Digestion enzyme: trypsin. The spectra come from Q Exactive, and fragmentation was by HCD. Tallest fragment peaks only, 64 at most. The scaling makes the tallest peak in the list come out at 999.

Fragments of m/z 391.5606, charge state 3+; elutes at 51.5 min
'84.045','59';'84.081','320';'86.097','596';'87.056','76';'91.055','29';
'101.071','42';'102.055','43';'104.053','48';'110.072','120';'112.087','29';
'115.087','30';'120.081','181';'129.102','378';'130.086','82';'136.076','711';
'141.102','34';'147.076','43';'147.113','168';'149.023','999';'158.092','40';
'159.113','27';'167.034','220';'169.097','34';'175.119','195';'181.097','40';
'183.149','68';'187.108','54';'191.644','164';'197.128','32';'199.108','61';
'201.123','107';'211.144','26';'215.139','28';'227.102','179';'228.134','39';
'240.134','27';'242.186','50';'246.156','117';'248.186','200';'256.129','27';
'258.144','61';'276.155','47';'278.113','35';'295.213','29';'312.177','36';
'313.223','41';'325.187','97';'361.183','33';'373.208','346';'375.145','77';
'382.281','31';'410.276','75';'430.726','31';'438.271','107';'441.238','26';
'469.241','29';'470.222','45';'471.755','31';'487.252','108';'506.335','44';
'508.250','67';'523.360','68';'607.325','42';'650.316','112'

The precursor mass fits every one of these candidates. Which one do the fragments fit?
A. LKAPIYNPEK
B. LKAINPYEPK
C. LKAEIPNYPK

(A)

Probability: 0.99
Fragment annotation: 147.113 -> y1; 276.155 -> y2; 373.208 -> y3; 187.108 -> y3++; 487.252 -> y4; 650.316 -> y5; 430.726 -> y7++; 242.186 -> b2; 313.223 -> b3; 410.276 -> b4; 523.360 -> b5; 129.102 -> y1-H2O; 130.086 -> y1-NH3; 258.144 -> y2-H2O; 469.241 -> y4-H2O; 470.222 -> y4-NH3; 295.213 -> b3-H2O; 197.128 -> b4-NH3++; 506.335 -> b5-NH3; 382.281 -> a4; 84.045 -> imm(E-H2O); 84.081 -> imm(K-NH3); 86.097 -> imm(L/I); 87.056 -> imm(N); 102.055 -> imm(E); 136.076 -> imm(Y)